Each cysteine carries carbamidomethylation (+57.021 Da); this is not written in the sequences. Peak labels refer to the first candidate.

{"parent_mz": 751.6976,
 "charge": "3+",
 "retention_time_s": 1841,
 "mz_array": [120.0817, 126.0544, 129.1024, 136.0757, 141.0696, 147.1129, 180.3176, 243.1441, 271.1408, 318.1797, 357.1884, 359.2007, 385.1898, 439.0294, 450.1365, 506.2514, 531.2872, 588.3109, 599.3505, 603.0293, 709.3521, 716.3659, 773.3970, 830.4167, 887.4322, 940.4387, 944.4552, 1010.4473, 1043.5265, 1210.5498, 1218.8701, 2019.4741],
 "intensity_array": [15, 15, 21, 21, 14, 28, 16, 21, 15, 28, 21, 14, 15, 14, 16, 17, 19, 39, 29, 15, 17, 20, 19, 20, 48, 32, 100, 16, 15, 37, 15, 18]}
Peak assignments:
m/z 147.1129: y1 +K
m/z 318.1797: y4 +GGG
m/z 531.2872: y7 +GGV
m/z 588.3109: y8 +G
m/z 716.3659: y10 +GA
m/z 773.3970: y11 +G
m/z 830.4167: y12 +G
m/z 1043.5265: y15 +GGV
m/z 385.1898: b6
m/z 940.4387: b15
m/z 1210.5498: b19
m/z 129.1024: y1-H2O
m/z 243.1441: y3-H2O
m/z 357.1884: a6
m/z 271.1408: internal GGGV
Best hit: GGGGGVGGGGGVGGGGGVGGGVGGGAGGGVGGGK (prob. 0.90)
Modified residues: none | Chemical formula: C88H145N35O35 | Explained intensity: 47% | Bond coverage: 10 of 33 | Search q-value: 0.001 | From protein: Glycine-rich cell wall structural protein-like (OLEA9_A028664, A0A8S0P898) | Position in protein: 168-201 | Cleavage: one end was not made by the enzyme | Stretches of unproven order: G1-V6, G7-G15, G16-G19, G20-V22, G25-A26, G28-V30

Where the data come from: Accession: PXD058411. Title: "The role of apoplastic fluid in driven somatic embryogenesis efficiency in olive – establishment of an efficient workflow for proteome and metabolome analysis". The sample was prepared from Olea europaea subsp. europaea. Sample details: strain: cultivar Galega vulgar, embryogenic line; material: conditioned culture medium (secretome). Enzymatic digestion was performed using trypsin. The instrument in this experiment was Orbitrap Exploris 240.